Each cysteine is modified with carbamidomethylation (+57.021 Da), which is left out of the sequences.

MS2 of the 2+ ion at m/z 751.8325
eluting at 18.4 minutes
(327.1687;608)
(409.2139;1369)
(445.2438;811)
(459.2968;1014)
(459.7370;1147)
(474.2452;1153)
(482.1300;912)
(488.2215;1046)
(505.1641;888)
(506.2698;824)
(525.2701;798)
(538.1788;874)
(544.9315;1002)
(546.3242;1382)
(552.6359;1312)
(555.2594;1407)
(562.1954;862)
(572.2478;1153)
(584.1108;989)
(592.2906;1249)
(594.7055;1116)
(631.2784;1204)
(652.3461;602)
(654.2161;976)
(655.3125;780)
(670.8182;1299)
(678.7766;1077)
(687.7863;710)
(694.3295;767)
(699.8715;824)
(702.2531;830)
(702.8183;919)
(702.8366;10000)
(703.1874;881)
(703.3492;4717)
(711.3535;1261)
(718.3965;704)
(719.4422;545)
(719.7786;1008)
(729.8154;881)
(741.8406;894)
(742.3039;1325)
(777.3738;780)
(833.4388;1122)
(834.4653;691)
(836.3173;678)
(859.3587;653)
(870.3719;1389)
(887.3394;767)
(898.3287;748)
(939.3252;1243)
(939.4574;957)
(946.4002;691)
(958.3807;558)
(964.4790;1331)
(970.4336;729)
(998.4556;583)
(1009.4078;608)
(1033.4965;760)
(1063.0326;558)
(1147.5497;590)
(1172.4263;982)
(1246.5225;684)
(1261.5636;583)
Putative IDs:
1) KENS(ph)MDTASQAIK: 99%
Modifications: phosphorylation on S4; Calculated mass: 1501.6484 Da; Error: +1.4 ppm; Intensity explained: 33%; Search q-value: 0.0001; Species: Homo sapiens; Neutral mass: 1501.650 Da; Order not shown by the fragments: E2-S4, T7-A8, A11-I12
Fragment assignments: y4 (459.30), y5 (546.32), b5-H3PO4 (572.25), b12^2 (678.78), y12^2 (687.79), p-H3PO4^2 (702.84), y7 (718.40), y8 (833.44), b8-H3PO4 (859.36), b8-H2O (939.33), b9-H3PO4 (946.40), y9 (964.48), y10-H3PO4 (1033.50), y11-H3PO4 (1147.55), b10 (1172.43)

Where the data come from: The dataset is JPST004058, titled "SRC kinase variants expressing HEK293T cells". Material from Homo sapiens was analysed. The sample: strain: HEK293T; material: cell lysate; extract: TiO2 phosphopeptide enrichment. Digestion: trypsin.